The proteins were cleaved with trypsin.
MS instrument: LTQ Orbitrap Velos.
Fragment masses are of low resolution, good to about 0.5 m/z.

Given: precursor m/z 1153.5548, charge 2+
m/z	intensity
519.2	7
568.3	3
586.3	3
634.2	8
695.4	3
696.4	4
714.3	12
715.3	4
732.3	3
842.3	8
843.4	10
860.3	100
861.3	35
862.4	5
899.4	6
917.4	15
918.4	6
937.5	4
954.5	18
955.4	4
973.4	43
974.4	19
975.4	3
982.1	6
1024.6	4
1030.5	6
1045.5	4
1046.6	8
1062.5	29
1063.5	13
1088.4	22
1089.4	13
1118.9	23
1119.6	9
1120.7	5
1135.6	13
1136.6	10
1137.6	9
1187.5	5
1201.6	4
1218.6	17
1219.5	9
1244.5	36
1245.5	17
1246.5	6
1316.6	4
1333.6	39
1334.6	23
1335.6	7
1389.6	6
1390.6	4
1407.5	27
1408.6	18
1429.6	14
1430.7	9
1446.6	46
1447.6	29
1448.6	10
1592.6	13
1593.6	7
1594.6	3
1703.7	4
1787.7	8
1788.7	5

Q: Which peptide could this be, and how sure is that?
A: ITEELQK(cam)YGVDIPEDENEK
Estimated confidence: 90%

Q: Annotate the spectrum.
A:
519.2,y4
568.3,b5-H2O
586.3,b5
634.2,y5
696.4,b6-H2O
714.3,b6
715.3,b6 M+1
842.3,y7-H2O
860.3,y7
861.3,y7 M+1
899.4,b7
917.4,y15++
973.4,y8
974.4,y8 M+1
982.1,y16++
1045.5,b8-NH3
1046.6,y17++
1062.5,b8
1063.5,b8 M+1
1088.4,y9
1089.4,y9 M+1
1119.6,b9
1120.7,b9 M+1
1187.5,y10
1201.6,b10-NH3
1218.6,b10
1219.5,b10 M+1
1244.5,y11
1245.5,y11 M+1
1316.6,b11-NH3
1333.6,b11
1334.6,b11 M+1
1389.6,y12-H2O
1407.5,y12
1408.6,y12 M+1
1429.6,b12-NH3
1430.7,b12-NH3 M+1
1446.6,b12
1447.6,b12 M+1
1592.6,y13
1593.6,y13 M+1
1703.7,y14-NH3
1787.7,b15
1788.7,b15 M+1

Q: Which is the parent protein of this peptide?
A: Interferon-induced GTP-binding protein Mx1 (MX1, P20591), residues 353 to 371.

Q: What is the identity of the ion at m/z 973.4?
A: The peak at m/z 973.4 is the ion y8, which here means the last 8 residues (IPEDENEK), charge 1+.

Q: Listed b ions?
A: b5, b6, b7, b8, b9, b10, b11, b12 and b15.

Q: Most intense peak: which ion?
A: m/z 860.3 is labelled y7, which refers to the last 7 residues (PEDENEK), charge 1+.